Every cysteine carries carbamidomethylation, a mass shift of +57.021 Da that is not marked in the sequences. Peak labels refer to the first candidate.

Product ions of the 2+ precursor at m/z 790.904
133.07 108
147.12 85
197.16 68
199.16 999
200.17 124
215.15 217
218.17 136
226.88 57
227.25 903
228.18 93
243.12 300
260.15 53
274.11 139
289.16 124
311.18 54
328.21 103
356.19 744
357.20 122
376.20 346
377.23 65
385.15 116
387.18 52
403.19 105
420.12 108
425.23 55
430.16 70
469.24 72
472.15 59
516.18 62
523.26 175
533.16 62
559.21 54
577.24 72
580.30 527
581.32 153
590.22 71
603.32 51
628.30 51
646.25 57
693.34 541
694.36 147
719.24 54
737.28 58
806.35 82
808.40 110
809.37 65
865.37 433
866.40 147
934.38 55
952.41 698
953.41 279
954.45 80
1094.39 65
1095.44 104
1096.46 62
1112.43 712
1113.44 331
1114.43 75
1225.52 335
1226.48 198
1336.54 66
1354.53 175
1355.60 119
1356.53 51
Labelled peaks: 147.12 [y1], 199.16 [a2], 218.17 [y2], 227.25 [b2], 289.16 [y3], 328.21 [a3], 356.19 [b3], 357.20 [b3 iso1], 376.20 [y4], 377.23 [y4 iso1], 469.24 [b4], 523.26 [y5], 580.30 [y6], 581.32 [y6 iso1], 693.34 [y7], 694.36 [y7 iso1], 808.40 [y8], 809.37 [y8 iso1], 865.37 [y9], 866.40 [y9 iso1], 934.38 [y10-H2O], 952.41 [y10], 953.41 [y10 iso1], 1094.39 [y11-H2O], 1095.44 [y11-NH3], 1096.46 [y11-NH3 iso1], 1112.43 [y11], 1113.44 [y11 iso1], 1225.52 [y12], 1226.48 [y12 iso1], 1336.54 [y13-H2O], 1354.53 [y13], 1355.60 [y13 iso1]
Top candidate: ILELCSGDLGFSAAK [99%]
Chemical formula: C69H113N17O23S | Backbone bonds with an ion: 13 of 14 | Protein: Serine--tRNA ligase (serS, Q10YR2) | Taxon: Trichodesmium erythraeum

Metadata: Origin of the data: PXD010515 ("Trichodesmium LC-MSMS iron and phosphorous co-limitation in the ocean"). The origin of the sample is Trichodesmium erythraeum IMS101. Sample conditions: strain: IMS101. Enzyme used for proteolysis: trypsin. Acquired on Orbitrap Fusion. MS2 resolution: low (0.5 m/z tolerance).